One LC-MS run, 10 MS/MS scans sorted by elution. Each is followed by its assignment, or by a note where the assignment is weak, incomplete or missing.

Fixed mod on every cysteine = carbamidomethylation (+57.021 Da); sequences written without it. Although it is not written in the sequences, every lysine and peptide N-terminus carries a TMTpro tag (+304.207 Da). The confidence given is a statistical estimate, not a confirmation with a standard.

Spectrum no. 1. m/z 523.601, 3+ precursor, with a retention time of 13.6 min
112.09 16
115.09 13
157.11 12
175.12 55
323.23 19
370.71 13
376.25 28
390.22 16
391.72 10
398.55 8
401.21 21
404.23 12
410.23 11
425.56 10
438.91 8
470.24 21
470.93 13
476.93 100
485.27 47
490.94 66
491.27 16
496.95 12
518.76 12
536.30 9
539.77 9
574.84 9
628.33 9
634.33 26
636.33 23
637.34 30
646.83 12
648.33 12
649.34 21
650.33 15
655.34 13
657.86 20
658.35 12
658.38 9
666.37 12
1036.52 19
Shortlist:
1. APSERRS[Phospho]PER 90%
2. APS[Phospho]ERRSPER 5%
The site of the modification is ambiguous.
PTMs: phosphorylation on S7
Monoisotopic mass: 1567.7793 Da
Bonds covered: 3 of 9
Fragment matches, taking the likeliest candidate: 175.12 -> y1, 401.21 -> y3, 376.25 -> b1, 157.11 -> y1-H2O, 470.24 -> y4-H3PO4, 391.72 -> y6-H3PO4^2+, 490.94 -> p-H3PO4^3+, 112.09 -> imm. R-NH3

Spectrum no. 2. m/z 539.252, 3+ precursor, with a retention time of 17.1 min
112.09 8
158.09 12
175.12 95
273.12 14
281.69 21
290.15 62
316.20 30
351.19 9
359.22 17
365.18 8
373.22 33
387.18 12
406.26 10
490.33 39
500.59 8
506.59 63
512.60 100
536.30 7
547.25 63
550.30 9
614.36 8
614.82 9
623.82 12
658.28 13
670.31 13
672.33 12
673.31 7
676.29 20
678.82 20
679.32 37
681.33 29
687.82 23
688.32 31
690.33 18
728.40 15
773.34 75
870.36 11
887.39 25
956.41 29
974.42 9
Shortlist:
1. TRS[Phospho]NPEGAEDR 98%
PTMs: phosphorylation on S3
Monoisotopic mass: 1614.7324 Da
Bonds covered: 8 of 10
Fragment matches: 175.12 -> y1, 290.15 -> y2, 547.25 -> y5, 676.29 -> y6, 773.34 -> y7, 387.18 -> y7^2+, 887.39 -> y8, 406.26 -> b1, 281.69 -> b2^2+, 365.18 -> b3^2+, 158.09 -> y1-NH3, 273.12 -> y2-NH3, 658.28 -> y6-H2O, 870.36 -> y8-NH3, 956.41 -> y9-H3PO4, 316.20 -> b3-H3PO4^2+, 373.22 -> b4-H3PO4^2+, 550.30 -> b8-H3PO4^2+, 614.82 -> b9-H3PO4^2+, 672.33 -> b10-H3PO4^2+, 506.59 -> p-H3PO4^3+, 112.09 -> imm. R-NH3

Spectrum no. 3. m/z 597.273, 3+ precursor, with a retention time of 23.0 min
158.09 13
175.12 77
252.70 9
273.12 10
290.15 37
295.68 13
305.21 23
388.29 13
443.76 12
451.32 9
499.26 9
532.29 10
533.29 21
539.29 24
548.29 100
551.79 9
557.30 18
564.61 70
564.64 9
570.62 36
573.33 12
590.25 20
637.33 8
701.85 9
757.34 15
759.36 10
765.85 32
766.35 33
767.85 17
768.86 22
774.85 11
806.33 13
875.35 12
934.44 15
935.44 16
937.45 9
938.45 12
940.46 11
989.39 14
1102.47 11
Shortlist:
1. ERLNS[Phospho]SENGEDR 99%
PTMs: phosphorylation on S5
Monoisotopic mass: 1788.7964 Da
Bonds covered: 5 of 11
Fragment matches: 175.12 -> y1, 290.15 -> y2, 590.25 -> y5, 806.33 -> y7, 295.68 -> b2^2+, 158.09 -> y1-NH3, 273.12 -> y2-NH3, 875.35 -> y8-H3PO4, 989.39 -> y9-H3PO4, 1102.47 -> y10-H3PO4, 573.33 -> b2-NH3, 443.76 -> b5-H3PO4^2+, 551.79 -> b7-H3PO4^2+, 637.33 -> b9-H3PO4^2+, 701.85 -> b10-H3PO4^2+, 759.36 -> b11-H3PO4^2+, 564.61 -> p-H3PO4^3+, 305.21 -> cleaved tag

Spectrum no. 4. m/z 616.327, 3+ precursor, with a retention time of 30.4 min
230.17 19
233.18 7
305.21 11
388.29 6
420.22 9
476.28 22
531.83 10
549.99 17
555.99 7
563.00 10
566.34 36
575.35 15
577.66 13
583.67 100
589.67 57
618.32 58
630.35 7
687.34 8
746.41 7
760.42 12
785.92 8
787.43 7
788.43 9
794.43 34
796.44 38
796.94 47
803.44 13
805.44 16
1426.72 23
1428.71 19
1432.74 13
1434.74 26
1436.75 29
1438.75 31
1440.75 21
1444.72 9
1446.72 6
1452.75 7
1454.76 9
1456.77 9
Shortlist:
1. GGGPGKS[Phospho]PTRGST 99%
PTMs: phosphorylation on S7
Monoisotopic mass: 1845.9595 Da
Bonds covered: 6 of 12
Fragment matches: 420.22 -> y4, 618.32 -> y6, 1428.71 -> y11, 476.28 -> b3, 630.35 -> b5, 531.83 -> b6^2+, 687.34 -> y7-H3PO4, 566.34 -> b7-H3PO4^2+, 583.67 -> p-H3PO4^3+, 305.21 -> cleaved tag

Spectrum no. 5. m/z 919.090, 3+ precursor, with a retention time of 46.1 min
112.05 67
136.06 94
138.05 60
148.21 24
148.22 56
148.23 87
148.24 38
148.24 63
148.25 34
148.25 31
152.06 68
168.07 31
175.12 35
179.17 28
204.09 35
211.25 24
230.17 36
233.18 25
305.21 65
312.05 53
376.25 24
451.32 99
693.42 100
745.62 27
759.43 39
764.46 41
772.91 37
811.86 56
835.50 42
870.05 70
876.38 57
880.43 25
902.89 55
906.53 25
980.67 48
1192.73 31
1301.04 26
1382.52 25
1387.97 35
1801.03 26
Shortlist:
1. SDREETESS[Phospho]EGEEAAAGGGAK 35%
2. SDREETES[Phospho]SEGEEAAAGGGAK 30%
3. SDREET[Phospho]ESSEGEEAAAGGGAK 15%
The site of the modification is ambiguous.
Fragment matches, taking the likeliest candidate: 451.32 -> y1, 693.42 -> y5, 764.46 -> y6, 835.50 -> y7, 906.53 -> y8, 811.86 -> b12-H3PO4^2+, 876.38 -> b13-H3PO4^2+, 305.21 -> cleaved tag

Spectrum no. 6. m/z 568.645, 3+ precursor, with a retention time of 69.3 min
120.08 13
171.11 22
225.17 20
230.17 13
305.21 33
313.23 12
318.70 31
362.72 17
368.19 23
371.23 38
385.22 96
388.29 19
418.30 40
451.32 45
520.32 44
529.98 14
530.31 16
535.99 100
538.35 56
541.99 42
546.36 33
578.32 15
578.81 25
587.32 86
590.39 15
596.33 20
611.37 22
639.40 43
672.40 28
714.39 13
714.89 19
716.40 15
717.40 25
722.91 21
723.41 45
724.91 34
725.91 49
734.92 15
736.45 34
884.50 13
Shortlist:
1. LQGS[Phospho]PTPTSK 90%
2. LQGSPT[Phospho]PTSK 10%
The site of the modification is ambiguous.
PTMs: phosphorylation on S4
Monoisotopic mass: 1702.9152 Da
Bonds covered: 6 of 9
Fragment matches, taking the likeliest candidate: 451.32 -> y1, 538.35 -> y2, 639.40 -> y3, 736.45 -> y4, 418.30 -> b1, 546.36 -> b2, 672.40 -> b4-H3PO4, 535.99 -> p-H3PO4^3+, 305.21 -> cleaved tag

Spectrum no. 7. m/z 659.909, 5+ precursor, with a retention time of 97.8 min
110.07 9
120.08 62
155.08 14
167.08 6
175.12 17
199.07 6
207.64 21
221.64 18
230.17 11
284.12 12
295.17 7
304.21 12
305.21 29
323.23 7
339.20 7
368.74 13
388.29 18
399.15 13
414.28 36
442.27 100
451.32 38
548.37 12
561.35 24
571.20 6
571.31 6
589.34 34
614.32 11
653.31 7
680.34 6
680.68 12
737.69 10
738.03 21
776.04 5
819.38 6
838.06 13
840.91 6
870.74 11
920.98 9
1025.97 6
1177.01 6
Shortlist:
1. HFPGEDGDT[Phospho]DEEFWIREDEKR 90%
PTMs: phosphorylation on T9
Monoisotopic mass: 3294.5116 Da
Bonds covered: 7 of 20
Fragment matches: 175.12 -> y1, 304.21 -> y2^2+, 368.74 -> y3^2+, 571.31 -> y10^3+, 920.98 -> y11^2+, 614.32 -> y11^3+, 442.27 -> b1, 221.64 -> b1^2+, 589.34 -> b2, 295.17 -> b2^2+, 414.28 -> a1, 561.35 -> a2, 155.08 -> internal-PG, 284.12 -> internal-PGE, 399.15 -> internal-PGED, 571.20 -> internal-PGEDGD, 110.07 -> imm. H, 120.08 -> imm. F, 305.21 -> cleaved tag

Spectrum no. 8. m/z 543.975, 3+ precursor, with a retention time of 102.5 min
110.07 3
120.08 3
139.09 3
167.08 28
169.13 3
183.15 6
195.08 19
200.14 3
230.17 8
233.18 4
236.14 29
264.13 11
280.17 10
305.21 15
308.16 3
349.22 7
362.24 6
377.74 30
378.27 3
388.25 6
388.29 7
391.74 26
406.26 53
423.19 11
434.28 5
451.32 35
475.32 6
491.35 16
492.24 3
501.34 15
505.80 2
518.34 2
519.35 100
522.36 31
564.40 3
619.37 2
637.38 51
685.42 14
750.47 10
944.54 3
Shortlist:
1. TLPS[Phospho]PIDAK 99%
PTMs: phosphorylation on S4
Monoisotopic mass: 1628.9036 Da
Bonds covered: 6 of 8
Fragment matches: 451.32 -> y1, 522.36 -> y2, 637.38 -> y3, 750.47 -> y4, 406.26 -> b1, 519.35 -> b2, 619.37 -> y3-H2O, 501.34 -> b2-H2O, 685.42 -> b4-H3PO4, 378.27 -> a1, 491.35 -> a2, 305.21 -> cleaved tag

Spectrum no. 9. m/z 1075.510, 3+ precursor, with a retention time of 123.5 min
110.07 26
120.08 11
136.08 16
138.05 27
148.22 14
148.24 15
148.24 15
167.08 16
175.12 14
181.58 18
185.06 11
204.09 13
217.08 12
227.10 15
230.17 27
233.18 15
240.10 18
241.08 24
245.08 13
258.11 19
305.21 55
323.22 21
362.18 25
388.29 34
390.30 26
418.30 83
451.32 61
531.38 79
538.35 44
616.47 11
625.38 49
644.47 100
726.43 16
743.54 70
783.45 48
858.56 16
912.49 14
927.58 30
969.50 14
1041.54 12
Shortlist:
1. ILLVDS[Phospho]PGM[Oxidation]GNADDEQQEEGTSSK 99%
PTMs: phosphorylation on S6 and oxidation on M9
Monoisotopic mass: 3223.5089 Da
Bonds covered: 12 of 23
Fragment matches: 451.32 -> y1, 538.35 -> y2, 625.38 -> y3, 726.43 -> y4, 783.45 -> y5, 912.49 -> y6, 1041.54 -> y7, 418.30 -> b1, 531.38 -> b2, 644.47 -> b3, 743.54 -> b4, 858.56 -> b5, 927.58 -> b6-H3PO4, 390.30 -> a1, 616.47 -> a3, 217.08 -> internal-DE-CO, 240.10 -> internal-EQ-H2O, 245.08 -> internal-DE, 258.11 -> internal-EQ, 305.21 -> cleaved tag

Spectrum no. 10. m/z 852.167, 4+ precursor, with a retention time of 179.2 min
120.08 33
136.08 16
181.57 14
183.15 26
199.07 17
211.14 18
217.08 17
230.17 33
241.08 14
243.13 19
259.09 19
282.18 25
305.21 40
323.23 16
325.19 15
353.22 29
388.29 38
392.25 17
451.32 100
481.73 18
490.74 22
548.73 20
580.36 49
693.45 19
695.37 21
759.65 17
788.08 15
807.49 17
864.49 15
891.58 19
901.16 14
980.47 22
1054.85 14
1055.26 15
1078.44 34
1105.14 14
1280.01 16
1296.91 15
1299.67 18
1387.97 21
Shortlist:
1. SSS[Phospho]FSDTLEESSPIAAIFDTENLEK 40%
2. SS[Phospho]SFSDTLEESSPIAAIFDTENLEK 30%
3. SSSFS[Phospho]DTLEESSPIAAIFDTENLEK 15%
The site of the modification is ambiguous.
Fragment matches, taking the likeliest candidate: 451.32 -> y1, 580.36 -> y2, 693.45 -> y3, 807.49 -> y4, 1299.67 -> y8, 392.25 -> b1, 695.37 -> b4-H3PO4, 1078.44 -> b7-H2O, 282.18 -> internal-PIA, 353.22 -> internal-PIAA, 120.08 -> imm. F, 305.21 -> cleaved tag

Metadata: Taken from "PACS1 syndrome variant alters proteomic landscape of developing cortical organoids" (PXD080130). Material from Homo sapiens was analysed. Sample details: material: cortical organoids. Proteolytic enzyme: trypsin. Acquisition: HCD on Orbitrap Fusion Lumos.